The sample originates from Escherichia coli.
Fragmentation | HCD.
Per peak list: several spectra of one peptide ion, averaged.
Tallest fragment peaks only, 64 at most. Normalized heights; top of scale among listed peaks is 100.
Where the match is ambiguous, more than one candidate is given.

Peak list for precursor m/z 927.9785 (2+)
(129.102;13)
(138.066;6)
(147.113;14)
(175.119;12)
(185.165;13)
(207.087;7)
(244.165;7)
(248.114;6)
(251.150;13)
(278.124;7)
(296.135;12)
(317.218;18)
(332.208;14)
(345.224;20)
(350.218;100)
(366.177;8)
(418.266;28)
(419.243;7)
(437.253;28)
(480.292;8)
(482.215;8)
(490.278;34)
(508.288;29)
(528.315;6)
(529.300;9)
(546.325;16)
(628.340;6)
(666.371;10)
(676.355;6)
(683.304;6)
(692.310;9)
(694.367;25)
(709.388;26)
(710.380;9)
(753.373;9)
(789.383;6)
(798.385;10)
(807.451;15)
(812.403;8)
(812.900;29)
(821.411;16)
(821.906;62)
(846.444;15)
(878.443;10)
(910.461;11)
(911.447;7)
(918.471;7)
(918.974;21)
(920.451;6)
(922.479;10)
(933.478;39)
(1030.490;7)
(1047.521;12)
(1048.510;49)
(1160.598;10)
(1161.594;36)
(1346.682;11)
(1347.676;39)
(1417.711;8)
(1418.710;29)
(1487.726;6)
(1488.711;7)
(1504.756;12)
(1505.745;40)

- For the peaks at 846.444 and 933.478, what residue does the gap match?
  The separation is 87.034, consistent with serine (S) at residue mass 87.032.

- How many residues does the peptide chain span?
  Length: 16 residues.

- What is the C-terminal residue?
  Lysine, K.

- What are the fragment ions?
  129.10 y1-H2O; 147.11 y1; 185.17 a2; 251.15 internal LH; 278.12 internal HSA-H2O; 296.14 internal HSA; 317.22 y3; 332.21 b3-H2O; 350.22 b3; 418.27 y4; 419.24 b4-H2O; 437.25 b4; 480.29 a5; 482.22 internal HSAW; 490.28 b5-H2O; 508.29 b5; 528.32 y5-H2O; 529.30 y5-NH3; 546.33 y5; 666.37 a6; 676.36 b6-H2O; 694.37 b6; 709.39 y6; 710.38 y6 iso1; 753.37 y13++; 789.38 b14-H2O++; 798.39 b14++; 807.45 b7; 812.90 y14-H2O++; 821.91 y14++; 846.44 y7; 878.44 y15++; 918.97 precursor-H2O++; 922.48 b8; 933.48 y8; 1030.49 y9-H2O; 1048.51 y9; 1161.59 y10; 1347.68 y11; 1418.71 y12; 1487.73 y13-H2O; 1488.71 y13-NH3; 1505.75 y13

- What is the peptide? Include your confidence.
  * VLHSAWLN(deam)SHYQTGLK | secure, 99%

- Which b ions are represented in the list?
  b3, b4, b5, b6, b7, b8 and b14.